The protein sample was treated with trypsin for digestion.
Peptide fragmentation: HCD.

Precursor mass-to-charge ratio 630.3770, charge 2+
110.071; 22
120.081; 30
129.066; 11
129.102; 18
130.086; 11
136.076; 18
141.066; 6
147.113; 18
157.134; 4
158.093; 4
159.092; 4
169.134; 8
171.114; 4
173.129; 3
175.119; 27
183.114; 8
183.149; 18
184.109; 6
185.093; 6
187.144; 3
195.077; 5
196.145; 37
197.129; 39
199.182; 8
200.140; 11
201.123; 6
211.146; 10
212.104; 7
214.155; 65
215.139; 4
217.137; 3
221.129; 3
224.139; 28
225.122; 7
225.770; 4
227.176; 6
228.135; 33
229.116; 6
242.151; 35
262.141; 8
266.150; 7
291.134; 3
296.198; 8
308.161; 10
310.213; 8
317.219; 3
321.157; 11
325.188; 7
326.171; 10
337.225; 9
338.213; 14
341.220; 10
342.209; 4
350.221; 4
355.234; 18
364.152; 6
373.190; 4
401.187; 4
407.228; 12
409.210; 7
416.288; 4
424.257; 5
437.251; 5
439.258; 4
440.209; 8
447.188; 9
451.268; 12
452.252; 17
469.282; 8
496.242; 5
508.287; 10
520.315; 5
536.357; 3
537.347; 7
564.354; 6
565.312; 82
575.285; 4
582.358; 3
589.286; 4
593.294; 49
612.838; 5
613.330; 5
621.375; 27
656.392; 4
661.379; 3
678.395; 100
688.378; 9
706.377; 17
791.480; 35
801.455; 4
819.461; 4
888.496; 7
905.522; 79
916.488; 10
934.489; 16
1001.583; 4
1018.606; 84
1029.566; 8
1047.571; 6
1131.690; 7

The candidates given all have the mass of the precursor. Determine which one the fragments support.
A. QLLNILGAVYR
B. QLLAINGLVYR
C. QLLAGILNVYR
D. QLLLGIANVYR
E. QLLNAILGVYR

Candidate A.

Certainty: 99%
Annotation:
129.066 → int GA
136.076 → imm(Y)
158.093 → y1-NH3
171.114 → int LG
175.119 → y1
199.182 → int LL-CO
200.140 → int LN-CO
214.155 → a2
224.139 → b2-H2O
225.122 → b2-NH3
227.176 → int LL
228.135 → int LN
242.151 → b2
321.157 → y2-NH3
337.225 → b3-H2O
341.220 → int LLN
355.234 → b3
437.251 → y3
451.268 → b4-H2O
452.252 → b4-NH3
469.282 → b4
508.287 → y4
564.354 → b5-H2O
565.312 → y5
582.358 → b5
621.375 → precursor-H2O(2+)
678.395 → y6
791.480 → y7
888.496 → y8-NH3
905.522 → y8
1001.583 → y9-NH3
1018.606 → y9
1131.690 → y10
Probable second peptide in the scan: NPLDILPSFDK, charge 2, m/z 629.84; its peaks: y1 147.113, b2 212.104, y2 262.141, b3 325.188, y3 409.210, y4 496.242, y5 593.294, y6 706.377, y7 819.461, y8 934.489, y9 1047.571